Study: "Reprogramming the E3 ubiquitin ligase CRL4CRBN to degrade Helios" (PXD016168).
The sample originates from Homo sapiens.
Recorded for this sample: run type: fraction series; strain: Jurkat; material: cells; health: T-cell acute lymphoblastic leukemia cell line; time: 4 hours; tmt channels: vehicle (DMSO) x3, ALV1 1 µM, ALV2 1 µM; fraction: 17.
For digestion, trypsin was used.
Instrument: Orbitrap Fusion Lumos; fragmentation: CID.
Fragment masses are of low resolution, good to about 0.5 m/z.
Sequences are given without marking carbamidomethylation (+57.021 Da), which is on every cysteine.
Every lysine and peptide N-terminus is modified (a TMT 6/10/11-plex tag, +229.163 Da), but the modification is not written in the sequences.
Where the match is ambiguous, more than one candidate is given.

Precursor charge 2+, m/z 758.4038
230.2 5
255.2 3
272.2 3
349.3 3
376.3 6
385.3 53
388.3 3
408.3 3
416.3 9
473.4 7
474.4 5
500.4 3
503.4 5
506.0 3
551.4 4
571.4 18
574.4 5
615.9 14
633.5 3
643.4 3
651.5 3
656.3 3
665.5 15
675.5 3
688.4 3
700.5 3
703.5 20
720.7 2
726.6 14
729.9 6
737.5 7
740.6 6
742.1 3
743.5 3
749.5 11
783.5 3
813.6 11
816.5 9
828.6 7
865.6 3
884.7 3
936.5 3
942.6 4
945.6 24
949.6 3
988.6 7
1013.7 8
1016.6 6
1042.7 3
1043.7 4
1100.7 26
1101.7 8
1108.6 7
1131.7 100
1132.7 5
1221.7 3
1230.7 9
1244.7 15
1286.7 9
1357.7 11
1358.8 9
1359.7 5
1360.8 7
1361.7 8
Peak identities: y2 (272.2) | y3 (385.3) | y4 (500.4) | y5 (571.4) | y6 (700.5) | y7 (813.6) | y8 (942.6) | y9 (1013.7) | y10 (1100.7) | b1 (416.3) | b2 (503.4) | b3 (574.4) | b4 (703.5) | b5 (816.5) | b6 (945.6) | b7 (1016.6) | b8 (1131.7) | b9 (1244.7) | y2-NH3 (255.2) | a1 (388.3) | a4 (675.5) | a7 (988.6) | prec-H2O^2 (749.5) | y10 M+1 (1101.7) | b8 M+1 (1132.7)
Potential peptides:
1) WSAELEADLPR (almost certain)
Modified residues: only the fixed ones
Chemical formula: C65[13C]4H107N16[15N]O21
Bond coverage: 9 of 10
Taxon: Homo sapiens